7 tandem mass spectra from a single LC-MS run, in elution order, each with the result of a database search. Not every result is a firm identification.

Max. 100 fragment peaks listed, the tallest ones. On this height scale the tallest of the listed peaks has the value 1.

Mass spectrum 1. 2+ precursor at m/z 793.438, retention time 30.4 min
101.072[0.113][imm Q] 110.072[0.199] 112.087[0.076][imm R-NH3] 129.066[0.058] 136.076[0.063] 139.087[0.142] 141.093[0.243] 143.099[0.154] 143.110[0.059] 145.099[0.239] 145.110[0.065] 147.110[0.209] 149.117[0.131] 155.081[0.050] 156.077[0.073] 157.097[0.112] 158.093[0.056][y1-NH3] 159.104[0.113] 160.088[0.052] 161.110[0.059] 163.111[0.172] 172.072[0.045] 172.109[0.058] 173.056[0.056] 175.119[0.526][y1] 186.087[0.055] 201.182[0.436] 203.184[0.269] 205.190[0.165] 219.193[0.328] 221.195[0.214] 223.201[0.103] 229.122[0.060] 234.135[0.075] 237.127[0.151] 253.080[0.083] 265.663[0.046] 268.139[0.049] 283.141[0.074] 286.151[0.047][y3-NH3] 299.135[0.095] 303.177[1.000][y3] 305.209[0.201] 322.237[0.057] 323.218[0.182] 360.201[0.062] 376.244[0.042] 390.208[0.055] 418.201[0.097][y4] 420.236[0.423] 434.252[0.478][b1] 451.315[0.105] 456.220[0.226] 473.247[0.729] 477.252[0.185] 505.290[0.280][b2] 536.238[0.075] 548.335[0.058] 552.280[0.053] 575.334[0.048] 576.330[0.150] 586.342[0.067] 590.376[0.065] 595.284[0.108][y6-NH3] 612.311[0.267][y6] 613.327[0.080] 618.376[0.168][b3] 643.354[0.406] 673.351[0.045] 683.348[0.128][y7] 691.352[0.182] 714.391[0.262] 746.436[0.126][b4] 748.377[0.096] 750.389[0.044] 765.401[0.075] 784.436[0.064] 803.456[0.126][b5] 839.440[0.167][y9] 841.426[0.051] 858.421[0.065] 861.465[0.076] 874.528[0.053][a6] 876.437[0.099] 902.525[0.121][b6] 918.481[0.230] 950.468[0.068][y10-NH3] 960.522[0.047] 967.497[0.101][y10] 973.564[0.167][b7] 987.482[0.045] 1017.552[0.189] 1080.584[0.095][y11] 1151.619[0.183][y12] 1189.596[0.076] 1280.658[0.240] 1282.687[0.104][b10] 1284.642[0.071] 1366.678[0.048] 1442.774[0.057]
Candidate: (itraq8)-EALQGVAPPDGAR with an M+1 precursor [99%]
Calculated monoisotopic mass: 1583.8574 Da
Bonds covered: 10 of 12
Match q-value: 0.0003
Order not fixed by the main ion series: G11-A12

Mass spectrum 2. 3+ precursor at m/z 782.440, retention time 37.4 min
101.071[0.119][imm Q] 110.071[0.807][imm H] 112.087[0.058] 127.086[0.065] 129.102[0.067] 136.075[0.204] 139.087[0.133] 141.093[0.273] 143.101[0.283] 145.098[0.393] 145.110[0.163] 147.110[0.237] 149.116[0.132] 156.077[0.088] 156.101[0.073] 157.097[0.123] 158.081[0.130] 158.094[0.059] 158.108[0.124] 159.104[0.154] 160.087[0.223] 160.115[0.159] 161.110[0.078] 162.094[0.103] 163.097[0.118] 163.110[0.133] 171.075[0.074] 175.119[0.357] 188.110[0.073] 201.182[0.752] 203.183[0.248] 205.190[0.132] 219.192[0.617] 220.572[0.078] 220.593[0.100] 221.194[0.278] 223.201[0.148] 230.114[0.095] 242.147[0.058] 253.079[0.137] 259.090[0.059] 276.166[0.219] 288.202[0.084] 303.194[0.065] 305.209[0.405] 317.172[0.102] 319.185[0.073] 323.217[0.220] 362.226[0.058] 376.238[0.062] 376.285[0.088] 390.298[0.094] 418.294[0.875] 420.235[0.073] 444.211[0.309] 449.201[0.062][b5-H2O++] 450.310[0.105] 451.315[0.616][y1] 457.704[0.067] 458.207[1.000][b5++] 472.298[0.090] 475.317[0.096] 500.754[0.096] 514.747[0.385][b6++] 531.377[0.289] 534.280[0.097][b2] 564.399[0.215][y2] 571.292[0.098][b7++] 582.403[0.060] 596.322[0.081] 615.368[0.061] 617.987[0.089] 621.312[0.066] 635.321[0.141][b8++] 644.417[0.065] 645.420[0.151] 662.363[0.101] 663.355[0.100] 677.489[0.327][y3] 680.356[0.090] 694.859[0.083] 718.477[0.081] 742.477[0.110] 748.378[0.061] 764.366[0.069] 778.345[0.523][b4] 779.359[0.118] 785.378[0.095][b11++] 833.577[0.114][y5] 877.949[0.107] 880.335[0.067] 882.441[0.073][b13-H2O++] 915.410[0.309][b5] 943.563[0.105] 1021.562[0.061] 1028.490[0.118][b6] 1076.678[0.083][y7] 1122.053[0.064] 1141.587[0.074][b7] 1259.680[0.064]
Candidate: (itraq8)-NDEN(deam)HIIQQDGVLIK(itraq8) [60%]; else (itraq8)-N(deam)DENHIIQQDGVLIK(itraq8) [40%]

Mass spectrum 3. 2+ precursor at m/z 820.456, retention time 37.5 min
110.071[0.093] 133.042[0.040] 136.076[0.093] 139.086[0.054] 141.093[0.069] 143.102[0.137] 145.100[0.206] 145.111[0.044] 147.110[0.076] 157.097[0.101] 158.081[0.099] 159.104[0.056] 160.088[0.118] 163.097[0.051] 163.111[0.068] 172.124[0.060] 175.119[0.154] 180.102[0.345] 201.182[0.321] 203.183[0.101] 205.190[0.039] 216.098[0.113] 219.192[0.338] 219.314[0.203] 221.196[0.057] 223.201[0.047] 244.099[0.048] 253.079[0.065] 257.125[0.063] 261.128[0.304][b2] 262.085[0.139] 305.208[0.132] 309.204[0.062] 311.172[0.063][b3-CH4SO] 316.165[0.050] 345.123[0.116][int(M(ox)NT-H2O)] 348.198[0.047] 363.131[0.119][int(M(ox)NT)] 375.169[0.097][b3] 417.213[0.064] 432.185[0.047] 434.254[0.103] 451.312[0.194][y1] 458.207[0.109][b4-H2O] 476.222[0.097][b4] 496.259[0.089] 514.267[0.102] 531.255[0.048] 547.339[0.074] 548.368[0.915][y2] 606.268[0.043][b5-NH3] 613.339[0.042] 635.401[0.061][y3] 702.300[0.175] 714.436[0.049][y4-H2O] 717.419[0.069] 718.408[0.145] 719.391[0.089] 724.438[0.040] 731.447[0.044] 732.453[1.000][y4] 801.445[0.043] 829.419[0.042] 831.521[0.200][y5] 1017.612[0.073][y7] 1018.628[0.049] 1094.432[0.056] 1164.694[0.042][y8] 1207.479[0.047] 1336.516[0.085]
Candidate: IM(ox)NTFSVVPSPK(itraq8) [99%]
Calculated monoisotopic mass: 1638.8958 Da
Bonds covered: 9 of 11
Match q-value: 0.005
Order not fixed by the main ion series: I1-M2, S6-V7

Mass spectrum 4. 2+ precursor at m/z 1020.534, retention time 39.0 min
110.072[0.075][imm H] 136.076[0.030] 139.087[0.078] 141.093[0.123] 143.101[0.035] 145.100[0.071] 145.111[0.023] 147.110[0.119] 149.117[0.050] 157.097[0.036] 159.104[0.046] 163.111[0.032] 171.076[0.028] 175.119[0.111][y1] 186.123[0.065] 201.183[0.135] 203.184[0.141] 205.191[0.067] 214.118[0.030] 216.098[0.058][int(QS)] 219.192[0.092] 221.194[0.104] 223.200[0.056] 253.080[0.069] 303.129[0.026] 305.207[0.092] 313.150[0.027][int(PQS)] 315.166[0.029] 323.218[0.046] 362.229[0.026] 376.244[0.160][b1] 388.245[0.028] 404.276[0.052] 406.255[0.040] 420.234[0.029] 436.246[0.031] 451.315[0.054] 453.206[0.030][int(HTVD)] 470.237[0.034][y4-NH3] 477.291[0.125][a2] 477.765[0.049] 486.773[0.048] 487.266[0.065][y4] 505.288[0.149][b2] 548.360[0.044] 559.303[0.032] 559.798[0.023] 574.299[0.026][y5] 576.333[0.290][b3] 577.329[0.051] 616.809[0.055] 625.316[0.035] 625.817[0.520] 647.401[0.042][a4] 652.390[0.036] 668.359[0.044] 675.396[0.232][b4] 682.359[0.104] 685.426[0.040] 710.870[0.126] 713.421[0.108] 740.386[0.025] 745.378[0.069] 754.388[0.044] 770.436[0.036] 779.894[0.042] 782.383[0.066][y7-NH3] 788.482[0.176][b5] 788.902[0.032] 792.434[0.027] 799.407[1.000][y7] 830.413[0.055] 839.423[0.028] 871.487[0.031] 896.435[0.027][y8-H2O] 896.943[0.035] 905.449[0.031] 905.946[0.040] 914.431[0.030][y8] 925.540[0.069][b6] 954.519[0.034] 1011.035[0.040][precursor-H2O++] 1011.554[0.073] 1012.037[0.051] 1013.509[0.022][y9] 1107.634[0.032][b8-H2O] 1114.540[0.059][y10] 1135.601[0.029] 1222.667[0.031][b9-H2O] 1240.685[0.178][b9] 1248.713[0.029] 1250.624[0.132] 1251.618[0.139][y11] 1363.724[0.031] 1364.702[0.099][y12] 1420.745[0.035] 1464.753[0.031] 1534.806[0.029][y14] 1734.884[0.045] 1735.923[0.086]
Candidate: (itraq8)-AEAVLHTVDPQSPTNR with an M+1 precursor [90%]
Calculated monoisotopic mass: 2038.0750 Da
Bonds covered: 12 of 15
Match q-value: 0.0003
Order not fixed by the main ion series: P10-Q11, P13-N15

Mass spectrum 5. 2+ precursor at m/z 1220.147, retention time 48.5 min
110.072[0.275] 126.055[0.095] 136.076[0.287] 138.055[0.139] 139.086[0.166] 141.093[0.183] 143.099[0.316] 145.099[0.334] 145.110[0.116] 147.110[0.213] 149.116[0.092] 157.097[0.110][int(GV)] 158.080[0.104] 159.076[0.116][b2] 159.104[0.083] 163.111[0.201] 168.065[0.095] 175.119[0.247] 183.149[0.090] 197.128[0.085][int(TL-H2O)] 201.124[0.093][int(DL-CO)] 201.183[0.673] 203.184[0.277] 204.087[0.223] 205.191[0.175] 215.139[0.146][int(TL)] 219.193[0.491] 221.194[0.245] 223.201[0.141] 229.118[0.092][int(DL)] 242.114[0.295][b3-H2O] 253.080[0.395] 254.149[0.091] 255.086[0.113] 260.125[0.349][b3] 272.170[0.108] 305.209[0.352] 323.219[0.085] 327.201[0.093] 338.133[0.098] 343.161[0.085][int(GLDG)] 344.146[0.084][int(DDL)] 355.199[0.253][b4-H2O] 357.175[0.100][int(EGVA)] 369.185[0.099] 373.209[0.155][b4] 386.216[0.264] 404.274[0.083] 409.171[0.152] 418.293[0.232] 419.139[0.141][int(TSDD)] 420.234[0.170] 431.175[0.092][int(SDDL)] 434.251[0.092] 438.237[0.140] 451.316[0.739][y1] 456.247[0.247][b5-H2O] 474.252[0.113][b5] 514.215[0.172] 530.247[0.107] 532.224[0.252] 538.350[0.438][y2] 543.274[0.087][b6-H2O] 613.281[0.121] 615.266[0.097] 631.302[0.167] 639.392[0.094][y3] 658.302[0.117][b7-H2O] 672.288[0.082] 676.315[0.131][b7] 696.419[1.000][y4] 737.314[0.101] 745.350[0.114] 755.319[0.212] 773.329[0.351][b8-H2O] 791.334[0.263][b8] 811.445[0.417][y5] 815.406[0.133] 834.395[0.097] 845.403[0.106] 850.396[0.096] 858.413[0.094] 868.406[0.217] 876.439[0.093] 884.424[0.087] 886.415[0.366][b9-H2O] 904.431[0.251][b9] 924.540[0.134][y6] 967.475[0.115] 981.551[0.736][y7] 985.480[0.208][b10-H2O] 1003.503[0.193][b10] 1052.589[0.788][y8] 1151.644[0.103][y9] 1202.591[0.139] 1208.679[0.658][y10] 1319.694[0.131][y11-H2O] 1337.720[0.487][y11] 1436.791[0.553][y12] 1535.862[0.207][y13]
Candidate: TGTLTSDDLVVEGVAGLDGTSK(itraq8) [99%]
Calculated monoisotopic mass: 2438.2695 Da
Bonds covered: 19 of 21
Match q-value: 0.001
Order not fixed by the main ion series: T1-G2, S6-D7

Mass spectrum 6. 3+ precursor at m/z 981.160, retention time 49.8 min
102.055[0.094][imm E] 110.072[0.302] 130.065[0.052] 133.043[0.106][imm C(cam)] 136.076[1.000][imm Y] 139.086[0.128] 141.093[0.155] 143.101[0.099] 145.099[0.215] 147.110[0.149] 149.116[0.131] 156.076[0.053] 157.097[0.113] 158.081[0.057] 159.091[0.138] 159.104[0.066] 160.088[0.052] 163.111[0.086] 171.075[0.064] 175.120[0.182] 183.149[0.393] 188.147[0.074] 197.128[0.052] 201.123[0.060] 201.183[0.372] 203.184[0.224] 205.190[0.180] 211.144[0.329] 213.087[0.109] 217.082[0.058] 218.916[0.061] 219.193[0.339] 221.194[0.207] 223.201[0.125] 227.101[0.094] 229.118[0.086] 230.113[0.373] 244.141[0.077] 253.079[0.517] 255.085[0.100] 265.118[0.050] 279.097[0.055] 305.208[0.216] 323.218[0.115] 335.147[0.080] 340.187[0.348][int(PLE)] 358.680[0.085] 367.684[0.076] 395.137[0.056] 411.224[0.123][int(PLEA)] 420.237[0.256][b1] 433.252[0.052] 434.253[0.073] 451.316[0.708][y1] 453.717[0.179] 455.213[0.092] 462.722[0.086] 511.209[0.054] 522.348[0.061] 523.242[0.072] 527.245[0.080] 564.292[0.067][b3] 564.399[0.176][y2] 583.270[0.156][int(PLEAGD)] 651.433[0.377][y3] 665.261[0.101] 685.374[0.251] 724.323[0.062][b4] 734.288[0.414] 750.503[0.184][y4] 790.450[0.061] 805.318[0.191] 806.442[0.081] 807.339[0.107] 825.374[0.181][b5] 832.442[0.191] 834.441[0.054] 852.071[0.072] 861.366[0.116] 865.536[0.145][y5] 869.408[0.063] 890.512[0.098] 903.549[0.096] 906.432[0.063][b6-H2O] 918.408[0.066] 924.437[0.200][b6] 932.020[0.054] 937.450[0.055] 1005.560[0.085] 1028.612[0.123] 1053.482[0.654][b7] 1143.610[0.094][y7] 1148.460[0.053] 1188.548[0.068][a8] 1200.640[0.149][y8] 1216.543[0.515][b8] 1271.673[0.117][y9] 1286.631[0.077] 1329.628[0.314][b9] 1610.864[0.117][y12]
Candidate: (itraq8)-DGSC(cam)TVEYIPLEAGDYDVSIK(itraq8) with an M+2 precursor [99%]
Calculated monoisotopic mass: 2938.4731 Da
Bonds covered: 16 of 20
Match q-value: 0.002
Order not fixed by the main ion series: G2-S3, P10-E12, D15-Y16

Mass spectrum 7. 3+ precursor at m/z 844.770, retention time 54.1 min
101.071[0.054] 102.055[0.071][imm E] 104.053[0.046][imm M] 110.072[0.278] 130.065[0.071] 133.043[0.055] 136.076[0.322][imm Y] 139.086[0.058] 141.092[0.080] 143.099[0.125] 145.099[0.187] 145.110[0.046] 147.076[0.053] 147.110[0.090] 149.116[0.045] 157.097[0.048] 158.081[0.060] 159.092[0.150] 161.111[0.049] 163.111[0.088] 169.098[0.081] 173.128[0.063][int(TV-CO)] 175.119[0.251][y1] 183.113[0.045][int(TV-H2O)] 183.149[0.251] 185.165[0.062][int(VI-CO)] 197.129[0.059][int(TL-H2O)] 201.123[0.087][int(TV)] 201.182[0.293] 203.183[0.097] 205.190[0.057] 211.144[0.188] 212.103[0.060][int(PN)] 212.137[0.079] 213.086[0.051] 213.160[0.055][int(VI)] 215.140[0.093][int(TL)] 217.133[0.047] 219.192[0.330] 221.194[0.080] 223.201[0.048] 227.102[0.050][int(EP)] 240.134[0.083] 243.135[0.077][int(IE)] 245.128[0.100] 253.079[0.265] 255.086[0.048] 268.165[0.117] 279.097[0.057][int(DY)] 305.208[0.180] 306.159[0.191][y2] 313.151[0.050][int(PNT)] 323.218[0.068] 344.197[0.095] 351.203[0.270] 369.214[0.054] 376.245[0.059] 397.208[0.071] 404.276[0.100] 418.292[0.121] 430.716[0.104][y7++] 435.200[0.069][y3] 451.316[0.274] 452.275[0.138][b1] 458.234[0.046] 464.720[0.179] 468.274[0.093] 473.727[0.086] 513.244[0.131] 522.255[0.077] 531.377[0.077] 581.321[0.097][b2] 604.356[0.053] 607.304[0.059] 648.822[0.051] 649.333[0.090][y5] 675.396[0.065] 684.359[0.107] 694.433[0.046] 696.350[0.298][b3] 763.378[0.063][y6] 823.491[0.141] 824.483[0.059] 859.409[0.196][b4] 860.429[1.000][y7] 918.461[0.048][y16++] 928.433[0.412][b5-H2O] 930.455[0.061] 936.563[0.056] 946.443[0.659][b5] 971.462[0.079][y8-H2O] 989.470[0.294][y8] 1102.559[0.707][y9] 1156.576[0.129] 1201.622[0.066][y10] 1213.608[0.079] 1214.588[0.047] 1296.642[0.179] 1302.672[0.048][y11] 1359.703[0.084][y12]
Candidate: (itraq8)-FEDYSP(ox)IGTVIEPNTLEMR with an M+1 precursor [65%]

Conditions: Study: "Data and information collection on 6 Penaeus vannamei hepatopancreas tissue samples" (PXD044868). The sample originates from Penaeus vannamei. Shrimp (Penaeus vannamei) were injected with dsRNA against interferon regulatory factor (PvIRF) or control EGFP dsRNA, then infected with white spot syndrome virus 12 h later. Hepatopancreas was collected 12 h after infection, pooled into three subgroups per group, and profiled by iTRAQ quantitative proteomics. Recorded for this sample: material: hepatopancreas; treatment: white spot syndrome virus infection; time: 12 h post infection. Proteolysis was carried out with trypsin. Instrument = Q Exactive HF.